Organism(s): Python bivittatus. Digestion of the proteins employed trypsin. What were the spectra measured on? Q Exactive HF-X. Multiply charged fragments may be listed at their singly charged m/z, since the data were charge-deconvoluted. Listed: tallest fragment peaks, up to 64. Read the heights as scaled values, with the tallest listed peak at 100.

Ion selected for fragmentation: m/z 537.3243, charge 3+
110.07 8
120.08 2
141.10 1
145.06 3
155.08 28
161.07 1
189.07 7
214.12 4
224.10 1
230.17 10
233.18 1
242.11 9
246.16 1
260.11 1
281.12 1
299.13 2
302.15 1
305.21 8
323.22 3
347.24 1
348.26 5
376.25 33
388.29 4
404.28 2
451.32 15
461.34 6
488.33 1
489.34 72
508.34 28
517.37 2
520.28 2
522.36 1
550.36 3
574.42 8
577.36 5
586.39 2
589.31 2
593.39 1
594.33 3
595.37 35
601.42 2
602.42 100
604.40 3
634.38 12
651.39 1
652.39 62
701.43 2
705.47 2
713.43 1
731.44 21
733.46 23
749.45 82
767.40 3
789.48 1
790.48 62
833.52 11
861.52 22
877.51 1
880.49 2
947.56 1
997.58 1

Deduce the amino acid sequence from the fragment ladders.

The precursor's neutral mass is 1608.951 Da, given m/z 537.3243 and charge 3+.

y series, C-terminal residue first, counted from water plus a proton (19.018):
y1 451.32: +432.30 = K(+304.21)
y2 508.34: +57.02 = G
y3 595.37: +87.03 = S
y4 652.39: +57.02 = G
y5 749.45: +97.06 = P
y? 877.51: +128.06 = a gap that may be Q, or A + G (this step gives no order)
From the final y ion to the full peptide (MH+): 732.45 = a gap that this step does not resolve

b ladder as read from the N-terminus, with a proton (1.007) as the base:
b1 376.25: +375.24 = A with the terminal +304.21
b2 489.34: +113.09 = L/I
b3 602.42: +113.08 = L/I
b4 733.46: +131.04 = M
b5 790.48: +57.02 = G
b6 861.52: +71.04 = A

The peptide assignment is (tmtpro)-ALIMGAPGSGK(tmtpro), for which the calculated mass is 1608.952 Da. The masses do not tell L from I, so that choice is not read from the ladders.

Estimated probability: 99%
Annotation: {"145.06": "int GS", "155.08": "int PG", "161.07": "int MG-28", "189.07": "int MG", "224.10": "int PGS-18", "242.11": "int PGS", "260.11": "int MGA", "299.13": "int PGSG", "302.15": "int IMG", "305.21": "tag ion", "348.26": "a1", "376.25": "b1", "451.32": "y1", "461.34": "a2", "489.34": "b2", "508.34": "y2", "574.42": "a3", "577.36": "y3-18", "595.37": "y3", "602.42": "b3", "634.38": "y4-18", "652.39": "y4", "705.47": "a4", "731.44": "y5-18", "733.46": "b4", "749.45": "y5", "790.48": "b5", "833.52": "a6", "861.52": "b6", "877.51": "y7", "997.58": "b8-18"}